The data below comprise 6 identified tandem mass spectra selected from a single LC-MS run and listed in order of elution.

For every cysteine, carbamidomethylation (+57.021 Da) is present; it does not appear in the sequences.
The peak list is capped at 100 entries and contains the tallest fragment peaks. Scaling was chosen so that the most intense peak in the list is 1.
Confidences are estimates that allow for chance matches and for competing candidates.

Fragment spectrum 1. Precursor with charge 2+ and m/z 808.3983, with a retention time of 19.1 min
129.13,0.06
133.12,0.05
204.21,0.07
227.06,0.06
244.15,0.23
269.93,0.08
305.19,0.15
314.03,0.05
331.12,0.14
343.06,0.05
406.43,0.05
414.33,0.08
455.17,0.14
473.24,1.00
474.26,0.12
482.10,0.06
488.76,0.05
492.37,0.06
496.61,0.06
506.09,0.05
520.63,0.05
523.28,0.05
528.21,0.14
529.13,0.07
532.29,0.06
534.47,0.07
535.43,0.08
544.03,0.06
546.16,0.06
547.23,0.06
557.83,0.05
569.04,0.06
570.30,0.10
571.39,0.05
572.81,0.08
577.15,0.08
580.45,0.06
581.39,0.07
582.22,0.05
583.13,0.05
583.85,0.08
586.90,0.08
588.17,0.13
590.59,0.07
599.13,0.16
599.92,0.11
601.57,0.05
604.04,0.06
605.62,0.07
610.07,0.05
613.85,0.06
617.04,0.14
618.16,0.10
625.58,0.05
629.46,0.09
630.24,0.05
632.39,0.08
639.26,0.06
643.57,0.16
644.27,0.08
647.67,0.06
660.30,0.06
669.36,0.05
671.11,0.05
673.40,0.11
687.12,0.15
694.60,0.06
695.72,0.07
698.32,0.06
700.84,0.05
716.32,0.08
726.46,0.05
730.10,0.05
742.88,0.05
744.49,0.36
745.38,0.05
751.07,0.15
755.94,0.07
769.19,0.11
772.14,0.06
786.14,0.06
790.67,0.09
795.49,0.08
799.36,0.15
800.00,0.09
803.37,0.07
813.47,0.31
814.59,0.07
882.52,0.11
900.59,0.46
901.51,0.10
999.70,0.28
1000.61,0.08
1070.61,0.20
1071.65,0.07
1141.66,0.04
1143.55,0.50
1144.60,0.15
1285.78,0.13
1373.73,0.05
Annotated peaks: 204.21 [y2 +GK] | 305.19 [y3 +T] | 473.24 [y5 +PA] | 588.17 [y6 +D] | 813.47 [y8 +PK] | 900.59 [y9 +S] | 999.70 [y10 +V] | 1070.61 [y11 +A] | 1141.66 [y12 +A] | 1285.78 [y14 +SG] | 643.57 [y14²⁺] | 687.12 [y15²⁺ +S] | 751.07 [y16²⁺ +Q] | 244.15 [b2 +DQ] | 331.12 [b3 +S] | 546.16 [b6 +SGA] | 617.04 [b7 +A] | 803.37 [b9 +VS] | 1143.55 [b12 +PKD] | 129.13 [y1-H2O] | 455.17 [y5-H2O] | 570.30 [y6-H2O] | 795.49 [y8-H2O] | 227.06 [b2-NH3] | 314.03 [b3-NH3] | 528.21 [b6-H2O] | 599.13 [b7-H2O] | 716.32 [b8 or y7] | 882.52 [y9-H2O or b10-H2O] | 799.36 [precursor-H2O²⁺] | 474.26 [y5 isotope] | 814.59 [y8 isotope] | 901.51 [y9 isotope] | 1071.65 [y11 isotope] | 1144.60 [b12 isotope]
Call: DQSSGAAVSPKDPATGK
Estimated probability: 99%
Modifications: none; Cleavages seen: 12 of 16; Observed mass: 1614.782 Da

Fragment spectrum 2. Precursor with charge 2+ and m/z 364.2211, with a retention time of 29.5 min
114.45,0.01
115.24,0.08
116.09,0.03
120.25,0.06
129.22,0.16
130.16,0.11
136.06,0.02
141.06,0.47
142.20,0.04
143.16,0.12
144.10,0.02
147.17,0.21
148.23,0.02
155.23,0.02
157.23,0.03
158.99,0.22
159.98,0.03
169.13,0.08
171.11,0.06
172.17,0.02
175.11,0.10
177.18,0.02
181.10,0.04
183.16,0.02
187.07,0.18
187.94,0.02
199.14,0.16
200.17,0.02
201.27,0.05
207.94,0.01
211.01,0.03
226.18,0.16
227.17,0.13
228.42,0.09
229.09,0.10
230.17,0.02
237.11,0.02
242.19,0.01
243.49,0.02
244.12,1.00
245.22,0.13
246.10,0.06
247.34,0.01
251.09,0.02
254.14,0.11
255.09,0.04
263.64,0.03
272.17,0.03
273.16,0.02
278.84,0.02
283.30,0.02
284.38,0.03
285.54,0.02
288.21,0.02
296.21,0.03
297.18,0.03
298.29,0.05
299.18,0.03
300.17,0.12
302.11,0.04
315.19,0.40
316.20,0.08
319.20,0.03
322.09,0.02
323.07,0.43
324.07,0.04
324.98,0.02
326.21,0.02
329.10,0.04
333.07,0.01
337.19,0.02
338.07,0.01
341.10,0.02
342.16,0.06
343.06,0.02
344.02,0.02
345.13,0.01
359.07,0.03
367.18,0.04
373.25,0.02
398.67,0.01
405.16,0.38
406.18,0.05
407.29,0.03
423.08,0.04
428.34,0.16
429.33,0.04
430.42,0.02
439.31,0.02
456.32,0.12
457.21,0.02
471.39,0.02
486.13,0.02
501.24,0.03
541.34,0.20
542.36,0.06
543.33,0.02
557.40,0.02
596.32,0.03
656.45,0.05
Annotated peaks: 147.17 [y1 +K] | 244.12 [y2 +P] | 315.19 [y3 +A] | 428.34 [y4 +L] | 541.34 [y5 +L] | 656.45 [y6 +D] | 187.07 [b2 +AD] | 300.17 [b3 +L] | 226.18 [y2-H2O] | 297.18 [y3-H2O] | 169.13 [b2-H2O] | 158.99 [a2] | 272.17 [a3] | 456.32 [a5] | 429.33 [y4 isotope] | 542.36 [y5 isotope]
Call: ADLLAPK
Estimated probability: 99%
Modifications: none; Cleavages seen: 6 of 6; Observed mass: 726.428 Da

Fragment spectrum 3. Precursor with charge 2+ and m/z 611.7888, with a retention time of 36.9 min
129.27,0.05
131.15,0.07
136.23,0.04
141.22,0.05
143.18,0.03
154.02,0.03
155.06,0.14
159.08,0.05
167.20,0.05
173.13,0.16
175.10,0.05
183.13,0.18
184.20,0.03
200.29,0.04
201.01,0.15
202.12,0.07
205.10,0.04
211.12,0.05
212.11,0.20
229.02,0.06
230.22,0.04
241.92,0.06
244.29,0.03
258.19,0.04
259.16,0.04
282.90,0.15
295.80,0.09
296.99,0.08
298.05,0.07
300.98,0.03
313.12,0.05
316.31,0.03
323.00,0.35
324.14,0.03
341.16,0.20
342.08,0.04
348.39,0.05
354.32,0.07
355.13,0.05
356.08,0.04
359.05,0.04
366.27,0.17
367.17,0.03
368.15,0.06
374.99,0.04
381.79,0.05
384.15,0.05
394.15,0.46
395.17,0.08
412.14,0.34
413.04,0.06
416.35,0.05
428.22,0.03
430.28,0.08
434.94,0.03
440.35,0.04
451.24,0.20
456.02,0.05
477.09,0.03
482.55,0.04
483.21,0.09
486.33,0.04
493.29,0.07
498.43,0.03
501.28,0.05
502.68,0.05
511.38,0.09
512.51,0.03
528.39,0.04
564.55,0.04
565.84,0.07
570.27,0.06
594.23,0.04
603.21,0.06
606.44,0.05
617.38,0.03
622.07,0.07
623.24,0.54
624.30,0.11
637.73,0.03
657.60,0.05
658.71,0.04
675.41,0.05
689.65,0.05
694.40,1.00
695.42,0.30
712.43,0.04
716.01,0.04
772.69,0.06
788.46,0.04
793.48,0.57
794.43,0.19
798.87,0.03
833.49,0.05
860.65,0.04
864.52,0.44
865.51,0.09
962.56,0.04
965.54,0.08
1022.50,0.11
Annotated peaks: 175.10 [y1 +R] | 451.24 [y3 +FE] | 623.24 [y5 +GD] | 694.40 [y6 +A] | 793.48 [y7 +V] | 864.52 [y8 +A] | 965.54 [y9 +T] | 483.21 [y9²⁺] | 1022.50 [y10 +G] | 201.01 [b2 +EA] | 258.19 [b3 +G] | 359.05 [b4 +T] | 430.28 [b5 +A] | 183.13 [b2-H2O] | 341.16 [b4-H2O] | 412.14 [b5-H2O] | 511.38 [b6-H2O] | 173.13 [a2] | 413.04 [b5-H2O isotope] | 512.51 [b6-H2O isotope] | 624.30 [y5 isotope] | 695.42 [y6 isotope] | 794.43 [y7 isotope] | 865.51 [y8 isotope]
Call: EAGTAVAGDFER
Estimated probability: 99%
Modifications: none; Cleavages seen: 8 of 11; Observed mass: 1221.563 Da

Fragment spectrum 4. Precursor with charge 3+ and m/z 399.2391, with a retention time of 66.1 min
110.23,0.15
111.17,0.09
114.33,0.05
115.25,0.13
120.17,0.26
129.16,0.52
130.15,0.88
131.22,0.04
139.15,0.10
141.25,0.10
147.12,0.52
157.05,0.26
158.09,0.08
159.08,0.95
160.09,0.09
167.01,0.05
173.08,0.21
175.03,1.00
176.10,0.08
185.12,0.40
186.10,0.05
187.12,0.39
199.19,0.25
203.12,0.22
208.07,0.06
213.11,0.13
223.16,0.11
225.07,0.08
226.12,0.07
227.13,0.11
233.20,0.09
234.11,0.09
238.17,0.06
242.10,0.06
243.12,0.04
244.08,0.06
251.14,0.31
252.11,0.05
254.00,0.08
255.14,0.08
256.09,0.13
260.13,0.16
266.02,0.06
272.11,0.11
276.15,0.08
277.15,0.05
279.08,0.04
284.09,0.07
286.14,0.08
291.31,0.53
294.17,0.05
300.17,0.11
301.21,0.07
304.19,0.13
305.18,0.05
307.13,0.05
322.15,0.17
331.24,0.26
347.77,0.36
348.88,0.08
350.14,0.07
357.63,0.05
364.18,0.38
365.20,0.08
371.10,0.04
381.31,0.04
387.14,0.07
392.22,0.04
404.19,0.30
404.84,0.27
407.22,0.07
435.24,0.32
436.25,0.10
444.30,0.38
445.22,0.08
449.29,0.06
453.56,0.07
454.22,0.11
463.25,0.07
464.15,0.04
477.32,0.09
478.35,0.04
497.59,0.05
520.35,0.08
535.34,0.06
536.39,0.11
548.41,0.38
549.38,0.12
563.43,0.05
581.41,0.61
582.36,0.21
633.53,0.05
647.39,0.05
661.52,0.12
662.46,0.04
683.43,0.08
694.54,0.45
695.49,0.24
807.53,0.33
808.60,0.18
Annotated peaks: 147.12 [y1 +K] | 260.13 [y2 +L] | 331.24 [y3 +A] | 444.30 [y4 +L] | 581.41 [y5 +H] | 291.31 [y5²⁺] | 694.54 [y6 +L] | 347.77 [y6²⁺] | 807.53 [y7 +L] | 404.19 [y7²⁺] | 203.12 [b2 +DS] | 129.16 [y1-H2O] | 272.11 [b3-H2O] | 175.03 [a2] | 445.22 [y4 isotope] | 582.36 [y5 isotope] | 695.49 [y6 isotope] | 808.60 [y7 isotope]
Call: DSSVLLHLALK
Estimated probability: 99%
Modifications: none; Cleavages seen: 8 of 10; Observed mass: 1194.695 Da

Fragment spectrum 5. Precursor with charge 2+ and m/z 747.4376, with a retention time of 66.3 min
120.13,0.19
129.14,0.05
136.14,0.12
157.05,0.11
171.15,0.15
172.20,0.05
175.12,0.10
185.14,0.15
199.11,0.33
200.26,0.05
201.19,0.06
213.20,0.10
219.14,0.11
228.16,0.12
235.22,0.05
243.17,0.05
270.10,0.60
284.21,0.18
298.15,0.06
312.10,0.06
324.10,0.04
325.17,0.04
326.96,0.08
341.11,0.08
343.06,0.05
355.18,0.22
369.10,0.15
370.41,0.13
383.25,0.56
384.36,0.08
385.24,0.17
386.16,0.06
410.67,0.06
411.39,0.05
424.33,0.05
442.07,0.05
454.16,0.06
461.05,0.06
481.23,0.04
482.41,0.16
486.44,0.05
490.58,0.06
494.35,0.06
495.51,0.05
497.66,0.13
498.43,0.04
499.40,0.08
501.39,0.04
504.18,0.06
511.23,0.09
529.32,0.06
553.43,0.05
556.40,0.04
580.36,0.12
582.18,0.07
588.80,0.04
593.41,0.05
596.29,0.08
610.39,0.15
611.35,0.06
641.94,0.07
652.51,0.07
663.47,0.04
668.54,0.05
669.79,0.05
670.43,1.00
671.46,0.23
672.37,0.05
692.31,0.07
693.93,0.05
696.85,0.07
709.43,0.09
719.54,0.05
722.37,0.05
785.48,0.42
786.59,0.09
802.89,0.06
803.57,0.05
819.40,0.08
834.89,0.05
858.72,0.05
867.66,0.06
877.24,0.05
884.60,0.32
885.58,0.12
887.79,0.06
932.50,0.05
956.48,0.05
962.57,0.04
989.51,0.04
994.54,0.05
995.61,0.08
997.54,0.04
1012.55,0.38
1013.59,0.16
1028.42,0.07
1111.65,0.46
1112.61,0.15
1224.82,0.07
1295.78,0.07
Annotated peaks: 175.12 [y1 +R] | 385.24 [y3 +PL] | 486.44 [y4 +T] | 670.43 [y6 +PS] | 785.48 [y7 +D] | 884.60 [y8 +V] | 1012.55 [y9 +Q] | 1111.65 [y10 +V] | 1224.82 [y11 +I] | 1295.78 [y12 +A] | 199.11 [b2 +VV] | 270.10 [b3 +A] | 383.25 [b4 +I] | 482.41 [b5 +V] | 610.39 [b6 +Q] | 709.43 [b7 +V] | 157.05 [y1-H2O] | 994.54 [y9-H2O] | 995.61 [y9-NH3] | 593.41 [b6-NH3] | 171.15 [a2] | 384.36 [b4 isotope] | 386.16 [y3 isotope] | 611.35 [b6 isotope] | 671.46 [y6 isotope] | 786.59 [y7 isotope] | 885.58 [y8 isotope] | 1013.59 [y9 isotope] | 1112.61 [y10 isotope]
Call: VVAIVQVDPSTPLR
Estimated probability: 99%
Modifications: none; Cleavages seen: 10 of 13; Observed mass: 1492.861 Da

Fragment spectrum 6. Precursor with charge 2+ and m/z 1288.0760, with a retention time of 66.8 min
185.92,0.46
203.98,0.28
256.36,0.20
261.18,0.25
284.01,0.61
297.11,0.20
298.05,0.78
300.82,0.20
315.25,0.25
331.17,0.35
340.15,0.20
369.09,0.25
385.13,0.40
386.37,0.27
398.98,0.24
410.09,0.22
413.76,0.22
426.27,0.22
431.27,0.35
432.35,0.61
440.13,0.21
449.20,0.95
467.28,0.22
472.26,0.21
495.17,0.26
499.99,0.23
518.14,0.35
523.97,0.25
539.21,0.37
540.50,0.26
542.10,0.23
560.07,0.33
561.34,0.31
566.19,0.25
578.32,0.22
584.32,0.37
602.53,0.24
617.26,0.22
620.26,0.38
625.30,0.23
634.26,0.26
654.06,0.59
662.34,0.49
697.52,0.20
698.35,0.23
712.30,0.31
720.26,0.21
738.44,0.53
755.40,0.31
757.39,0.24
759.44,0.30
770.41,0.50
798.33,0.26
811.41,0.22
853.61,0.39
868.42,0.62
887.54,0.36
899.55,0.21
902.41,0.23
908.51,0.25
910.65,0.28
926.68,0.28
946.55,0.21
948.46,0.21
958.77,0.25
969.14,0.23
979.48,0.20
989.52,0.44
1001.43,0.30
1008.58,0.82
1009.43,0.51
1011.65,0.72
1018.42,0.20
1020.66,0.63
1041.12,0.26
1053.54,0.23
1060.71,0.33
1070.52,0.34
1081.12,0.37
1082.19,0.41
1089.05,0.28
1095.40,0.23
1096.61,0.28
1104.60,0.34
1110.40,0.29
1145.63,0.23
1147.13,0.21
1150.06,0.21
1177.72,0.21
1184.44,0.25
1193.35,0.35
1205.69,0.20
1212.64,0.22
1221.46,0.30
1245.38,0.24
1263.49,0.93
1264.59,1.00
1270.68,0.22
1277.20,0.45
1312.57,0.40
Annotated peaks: 203.98 [y2 +NA] | 261.18 [y3 +G] | 449.20 [y5 +TS] | 578.32 [y6 +E] | 1008.58 [y10] | 1095.40 [y11 +S] | 1263.49 [y13 +PA] | 410.09 [b5] | 539.21 [b6 +E] | 697.52 [b8 +SA] | 1011.65 [b11 +QAD] | 1312.57 [b14 +ETA] | 1009.43 [y10 isotope]
Call: IGAPAESAQADETAPASPADFETSGNA
Estimated probability: 90%
Modifications: none; Cleavages seen: 11 of 26; Observed mass: 2574.137 Da

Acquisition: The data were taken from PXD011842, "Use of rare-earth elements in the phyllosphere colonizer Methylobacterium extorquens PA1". The origin of the sample is Methylorubrum extorquens PA1. Conditions of this sample: strain: PA1; material: bacterial cells. Digest: trypsin. Fragmentation by HCD; spectra measured on Orbitrap Fusion. MS2 resolution: low (0.5 m/z tolerance).